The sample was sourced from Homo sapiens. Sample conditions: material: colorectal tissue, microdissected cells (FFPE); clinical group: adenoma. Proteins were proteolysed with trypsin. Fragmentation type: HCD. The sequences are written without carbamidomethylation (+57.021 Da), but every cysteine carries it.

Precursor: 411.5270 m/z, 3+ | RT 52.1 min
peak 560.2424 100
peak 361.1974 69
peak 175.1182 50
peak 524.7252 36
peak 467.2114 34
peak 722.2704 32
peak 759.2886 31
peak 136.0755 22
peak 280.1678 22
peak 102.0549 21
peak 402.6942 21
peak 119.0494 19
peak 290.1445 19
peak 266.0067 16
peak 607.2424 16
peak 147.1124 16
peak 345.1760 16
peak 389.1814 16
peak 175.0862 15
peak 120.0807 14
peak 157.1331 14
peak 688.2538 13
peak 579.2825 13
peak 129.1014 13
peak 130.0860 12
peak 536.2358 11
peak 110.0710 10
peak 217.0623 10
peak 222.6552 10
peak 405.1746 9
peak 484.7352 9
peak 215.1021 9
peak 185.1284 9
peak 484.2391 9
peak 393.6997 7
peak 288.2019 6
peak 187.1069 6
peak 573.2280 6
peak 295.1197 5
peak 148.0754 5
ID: IADEDRGN[+0.9840]WR (99%)
PTMs: deamidation on N8 | Bonds covered: 7 of 9 | Protein's organism: Homo sapiens | Residues whose order the peaks leave open: R6-N8
Explained peaks: 560.2424 y9++, 361.1974 y2, 175.1182 y1, 524.7252 y8++, 467.2114 y7++, 102.0549 imm. E, 402.6942 y6++, 345.1760 y5++, 157.1331 a2, 185.1284 b2